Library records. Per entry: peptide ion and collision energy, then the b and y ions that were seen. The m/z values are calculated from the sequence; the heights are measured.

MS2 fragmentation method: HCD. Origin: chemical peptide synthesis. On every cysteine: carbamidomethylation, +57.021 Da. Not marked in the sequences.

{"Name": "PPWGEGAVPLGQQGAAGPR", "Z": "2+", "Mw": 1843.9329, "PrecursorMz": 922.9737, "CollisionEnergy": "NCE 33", "masses": [195.1128, 329.1932, 381.1921, 400.2303, 438.2136, 526.2858, 528.2889, 567.2562, 624.2776, 656.3475, 695.3148, 784.4060, 794.3832, 841.4275, 874.4474, 954.5115, 1004.5200, 1051.5643, 1150.6327, 1221.6698, 1278.6913, 1407.7339, 1464.7554, 1650.8347], "heights": [2, 3, 7, 2, 5, 4, 3, 12, 2, 2, 17, 2, 27, 8, 12, 3, 2, 100, 13, 5, 15, 4, 11, 3], "label": ["b2", "y3", "b3", "y4", "b4", "y11^2", "y6", "b5", "b6", "y7", "b7", "y8", "b8", "y9", "y18^2", "y10", "b10", "y11", "y12", "y13", "y14", "y15", "y16", "y17"]}

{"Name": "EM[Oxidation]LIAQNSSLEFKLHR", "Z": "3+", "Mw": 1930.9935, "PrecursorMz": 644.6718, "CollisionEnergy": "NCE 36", "masses": [175.1190, 277.0853, 312.1779, 390.1693, 425.2619, 503.2534, 553.3569, 615.8331, 700.4253, 715.3810, 829.4679, 942.5519, 1029.5840, 1116.6160, 1230.6589], "heights": [100, 53, 47, 18, 59, 12, 18, 35, 59, 65, 65, 47, 47, 47, 59], "label": ["y1", "b2", "y2", "b3", "y3", "b4", "y4", "y10^2", "y5", "y12^2", "y6", "y7", "y8", "y9", "y10"]}

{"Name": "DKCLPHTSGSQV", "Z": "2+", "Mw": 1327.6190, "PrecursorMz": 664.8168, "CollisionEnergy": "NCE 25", "masses": [244.1292, 246.1448, 404.1598, 477.2303, 517.2439, 578.2780, 606.2773, 607.3033, 715.3369, 751.3556, 812.3897, 852.4033, 925.4738, 939.4353, 1083.4888, 1085.5044], "heights": [20, 10, 20, 10, 65, 15, 75, 20, 10, 20, 100, 15, 15, 10, 10, 25], "label": ["b2", "y2", "b3", "y5", "b4", "y6", "b11^2", "y11^2", "y7", "b6", "y8", "b7", "y9", "b8", "b10", "y10"]}

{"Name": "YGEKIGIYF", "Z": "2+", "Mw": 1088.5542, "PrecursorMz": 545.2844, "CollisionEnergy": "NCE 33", "masses": [166.0863, 221.0921, 329.1496, 350.1347, 381.2133, 478.2296, 591.3137, 612.3392, 648.3351, 740.4341, 761.4192, 869.4767, 924.4825, 926.4982], "heights": [100, 16, 51, 10, 2, 14, 16, 2, 33, 8, 78, 7, 19, 18], "label": ["y1", "b2", "y2", "b3", "b7^2", "b4", "b5", "y5", "b6", "y6", "b7", "y7", "b8", "y8"]}

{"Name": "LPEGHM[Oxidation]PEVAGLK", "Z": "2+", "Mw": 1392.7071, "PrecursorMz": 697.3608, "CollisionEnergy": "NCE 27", "masses": [147.1128, 211.1441, 317.2183, 499.2604, 527.7711, 534.2671, 567.7661, 592.2924, 640.8188, 681.3025, 713.4192, 860.4546, 1054.5350, 1134.5248, 1183.5776, 1247.6089], "heights": [13, 7, 13, 7, 20, 13, 7, 13, 100, 13, 33, 13, 7, 7, 13, 7], "label": ["y1", "b2", "y3", "y9^2", "y10^2", "b5", "b11^2", "y11^2", "y12^2", "b6", "y7", "y8", "y10", "b11", "y11", "b12"]}

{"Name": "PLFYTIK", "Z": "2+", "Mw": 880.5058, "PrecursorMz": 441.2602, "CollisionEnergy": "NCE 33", "masses": [147.1128, 211.1441, 260.1969, 358.2125, 361.2445, 521.2758, 524.3079, 622.3235, 671.3763, 784.4603], "heights": [66, 50, 39, 20, 46, 8, 32, 6, 100, 61], "label": ["y1", "b2", "y2", "b3", "y3", "b4", "y4", "b5", "y5", "y6"]}

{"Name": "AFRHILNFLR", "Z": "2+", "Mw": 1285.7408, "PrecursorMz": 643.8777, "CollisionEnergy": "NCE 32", "masses": [175.1190, 288.2030, 375.2139, 426.7456, 456.7743, 500.2798, 512.2728, 534.8249, 549.3143, 556.8218, 662.3984, 738.4410, 775.4825, 852.4839, 912.5414, 999.5523, 1112.6364], "heights": [100, 9, 43, 23, 12, 34, 10, 13, 8, 11, 32, 10, 23, 22, 59, 19, 28], "label": ["y1", "y2", "b3", "b7^2", "y7^2", "b8^2", "b4", "y8^2", "y4", "b9^2", "y5", "b6", "y6", "b7", "y7", "b8", "b9"]}

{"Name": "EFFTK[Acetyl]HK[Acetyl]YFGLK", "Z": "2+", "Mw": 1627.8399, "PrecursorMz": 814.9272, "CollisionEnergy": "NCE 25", "masses": [147.1128, 260.1969, 277.1183, 317.2183, 424.1867, 464.2867, 525.2344, 552.8137, 583.2875, 603.3375, 627.3501, 656.8217, 676.8717, 685.3324, 695.3399, 741.8745, 750.4059, 797.4556, 832.3988, 934.5145, 1002.5043, 1104.6200, 1165.5676, 1205.6677, 1312.6361, 1352.7361, 1369.6576, 1482.7416], "heights": [24, 11, 22, 29, 10, 25, 5, 10, 2, 36, 25, 2, 100, 14, 8, 6, 33, 41, 15, 69, 14, 25, 17, 31, 19, 17, 13, 16], "label": ["y1", "y2", "b2", "y3", "b3", "y4", "b4", "y8^2", "b8^2", "y9^2", "y5", "b9^2", "y10^2", "b10^2", "b5", "b11^2", "y11^2", "y6", "b6", "y7", "b7", "y8", "b8", "y9", "b9", "y10", "b10", "b11"]}

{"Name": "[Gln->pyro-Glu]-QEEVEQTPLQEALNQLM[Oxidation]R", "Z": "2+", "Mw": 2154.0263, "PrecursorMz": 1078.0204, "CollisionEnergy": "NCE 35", "masses": [175.1190, 241.0819, 322.1544, 370.1245, 435.2384, 469.1929, 559.7848, 563.2970, 598.2355, 664.8532, 677.3399, 715.3770, 726.2941, 790.4240, 827.3417, 861.4611, 990.5037, 1118.5623, 1231.6464, 1294.5797, 1328.6991, 1429.7468, 1557.8053, 1686.8479], "heights": [19, 35, 14, 100, 13, 67, 2, 12, 19, 7, 22, 3, 1, 13, 24, 19, 19, 13, 5, 1, 58, 12, 3, 2], "label": ["y1", "b2", "y2", "b3", "y3", "b4", "y9^2", "y4", "b5", "y11^2", "y5", "y12^2", "b6", "y6", "b7", "y7", "y8", "y9", "y10", "b11", "y11", "y12", "y13", "y14"]}

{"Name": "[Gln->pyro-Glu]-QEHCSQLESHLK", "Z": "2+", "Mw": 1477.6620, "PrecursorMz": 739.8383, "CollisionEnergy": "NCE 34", "masses": [147.1128, 241.0819, 260.1969, 378.1408, 397.2558, 484.2878, 538.1714, 610.2435, 613.3304, 619.8010, 625.2035, 666.7855, 726.4145, 753.2621, 854.4730, 866.3461, 941.5051, 995.3887, 1082.4208, 1101.5358, 1219.4796], "heights": [21, 5, 32, 100, 24, 36, 43, 27, 20, 22, 19, 7, 22, 45, 11, 28, 50, 37, 32, 44, 5], "label": ["y1", "b2", "y2", "b3", "y3", "y4", "b4", "b10^2", "y5", "y10^2", "b5", "b11^2", "y6", "b6", "y7", "b7", "y8", "b8", "b9", "y9", "b10"]}

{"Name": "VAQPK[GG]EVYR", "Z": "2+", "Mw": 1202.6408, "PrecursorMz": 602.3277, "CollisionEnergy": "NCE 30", "masses": [171.1128, 175.1190, 299.1714, 338.1823, 404.7192, 437.2507, 453.2456, 517.2749, 552.7935, 566.2933, 808.4312, 905.4839, 1033.5425, 1104.5796], "heights": [11, 3, 10, 4, 1, 4, 60, 3, 3, 6, 4, 100, 10, 2], "label": ["b2", "y1", "b3", "y2", "y5^2", "y3", "y6^2", "y7^2", "y8^2", "y4", "y5", "y6", "y7", "y8"]}